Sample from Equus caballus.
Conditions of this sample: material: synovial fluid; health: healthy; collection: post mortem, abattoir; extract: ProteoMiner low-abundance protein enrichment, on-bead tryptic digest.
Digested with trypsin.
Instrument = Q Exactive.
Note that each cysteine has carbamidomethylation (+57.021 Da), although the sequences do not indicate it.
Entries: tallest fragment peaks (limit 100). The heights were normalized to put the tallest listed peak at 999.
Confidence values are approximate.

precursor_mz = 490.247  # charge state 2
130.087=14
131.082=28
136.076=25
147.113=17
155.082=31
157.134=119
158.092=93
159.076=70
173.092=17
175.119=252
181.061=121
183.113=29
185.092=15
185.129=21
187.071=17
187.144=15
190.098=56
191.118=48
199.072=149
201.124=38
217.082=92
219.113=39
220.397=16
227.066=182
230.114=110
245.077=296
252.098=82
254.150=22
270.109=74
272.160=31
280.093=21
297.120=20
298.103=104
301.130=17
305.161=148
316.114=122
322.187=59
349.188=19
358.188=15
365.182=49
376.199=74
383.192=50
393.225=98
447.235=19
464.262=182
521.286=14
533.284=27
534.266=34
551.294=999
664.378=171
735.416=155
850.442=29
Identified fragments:
- y1, 175.119
- y2, 322.187
- y3, 393.225
- y4, 464.262
- y5, 551.294
- y6, 664.378
- y7, 735.416
- y8, 850.442
- b2, 245.077
- b3, 316.114
- y1-NH3, 158.092
- y2-NH3, 305.161
- y3-NH3, 376.199
- y4-NH3, 447.235
- y5-H2O, 533.284
- y5-NH3, 534.266
- b2-H2O, 227.066
- b3-H2O, 298.103
- a2, 217.082
- int. SA-CO, 131.082
- int. AI-CO, 157.134
- int. SA, 159.076
- int. IS-H2O, 183.113
- int. AI, 185.129
- int. DA, 187.071
- int. AF-CO, 191.118
- int. IS, 201.124
- int. AF, 219.113
- int. SAA, 230.114
- int. AIS-H2O, 254.150
- int. AIS, 272.160
Best candidate: EDAISAAFR (0.99)
Mods: none
Chemical formula: C42H66N12O15
Calculated mass: 978.4771 Da
Explained intensity: 82%
Bonds covered: 8 of 8
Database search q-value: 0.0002